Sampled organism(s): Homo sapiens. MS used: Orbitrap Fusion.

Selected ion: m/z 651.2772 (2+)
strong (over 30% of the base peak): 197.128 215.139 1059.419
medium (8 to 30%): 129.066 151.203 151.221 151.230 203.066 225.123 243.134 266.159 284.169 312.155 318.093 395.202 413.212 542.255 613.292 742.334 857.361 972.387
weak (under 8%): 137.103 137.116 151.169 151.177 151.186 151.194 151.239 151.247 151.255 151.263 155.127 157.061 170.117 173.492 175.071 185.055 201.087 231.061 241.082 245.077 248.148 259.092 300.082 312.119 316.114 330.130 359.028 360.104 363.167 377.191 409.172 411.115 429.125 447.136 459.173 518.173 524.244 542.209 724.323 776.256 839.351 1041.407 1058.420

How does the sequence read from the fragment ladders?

A precursor at m/z 651.2772 with charge 2+ means a neutral mass of 1300.540 Da.

y series, read from the C-terminus, starting from water plus a proton (19.018):
y1 155.127: +136.109 = K(+8.01)
y2 284.169: +129.042 = E
y3 413.212: +129.043 = E
y4 542.255: +129.043 = E
y5 613.292: +71.037 = A
y6 742.334: +129.042 = E
y7 857.361: +115.027 = D
y8 972.387: +115.026 = D
y9 1059.419: +87.032 = S
What remains between the final y ion and the whole peptide (MH+)? 242.13 = a gap, perhaps E + L/I, or K + N

Sequence with mass gaps: {242.13}SDDEAEEEK[Label:13C(6)15N(2)].

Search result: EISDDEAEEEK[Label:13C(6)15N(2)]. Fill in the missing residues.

EI accounts for the 242.13 gap (calc. 242.127).
The peptide's calculated mass is 1300.540 Da.

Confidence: 99%
Interpreted peaks: [(155.127, "y1"), (284.169, "y2"), (413.212, "y3"), (542.255, "y4"), (613.292, "y5"), (742.334, "y6"), (857.361, "y7"), (972.387, "y8"), (1059.419, "y9"), (243.134, "b2"), (137.116, "y1-H2O"), (266.159, "y2-H2O"), (395.202, "y3-H2O"), (524.244, "y4-H2O"), (724.323, "y6-H2O"), (839.351, "y7-H2O"), (1041.407, "y9-H2O"), (225.123, "b2-H2O"), (312.155, "b3-H2O"), (542.209, "b5-H2O"), (215.139, "a2"), (175.071, "int SD-CO"), (185.055, "int SD-H2O"), (201.087, "int EA"), (203.066, "int SD"), (231.061, "int DD"), (241.082, "int EE-H2O"), (245.077, "int DE"), (259.092, "int EE"), (300.082, "int SDD-H2O"), (312.119, "int EAE-H2O"), (316.114, "int DEA"), (318.093, "int SDD"), (330.130, "int EAE"), (360.104, "int DDE"), (447.136, "int SDDE"), (459.173, "int EAEE")]